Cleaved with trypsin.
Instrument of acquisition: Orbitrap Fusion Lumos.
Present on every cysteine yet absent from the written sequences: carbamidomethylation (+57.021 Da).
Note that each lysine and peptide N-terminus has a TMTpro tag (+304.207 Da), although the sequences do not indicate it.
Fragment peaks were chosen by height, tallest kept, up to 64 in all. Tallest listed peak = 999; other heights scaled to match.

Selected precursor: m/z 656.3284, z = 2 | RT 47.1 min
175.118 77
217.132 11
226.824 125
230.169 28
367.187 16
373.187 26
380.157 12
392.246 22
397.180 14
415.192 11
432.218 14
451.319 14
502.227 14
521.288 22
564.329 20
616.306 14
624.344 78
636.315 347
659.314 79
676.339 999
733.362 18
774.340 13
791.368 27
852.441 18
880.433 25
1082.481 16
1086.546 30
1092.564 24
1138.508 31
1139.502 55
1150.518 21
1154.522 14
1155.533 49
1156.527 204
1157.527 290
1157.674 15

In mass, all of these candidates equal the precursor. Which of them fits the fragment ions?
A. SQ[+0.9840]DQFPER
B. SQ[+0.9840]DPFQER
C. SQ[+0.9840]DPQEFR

B
Series b and y, matched ions: 6 for A, 9 for B and 7 for C.

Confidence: 99%
Marked peaks:
y1: 175.118
internal PFQ: 373.187
b1: 392.246
y3-17: 415.192
y3: 432.218
internal PFQE: 502.227
b2: 521.288
b3: 636.315
y5-17: 659.314
y5: 676.339
b4: 733.362
y6-17: 774.340
y6: 791.368
a5: 852.441
b5: 880.433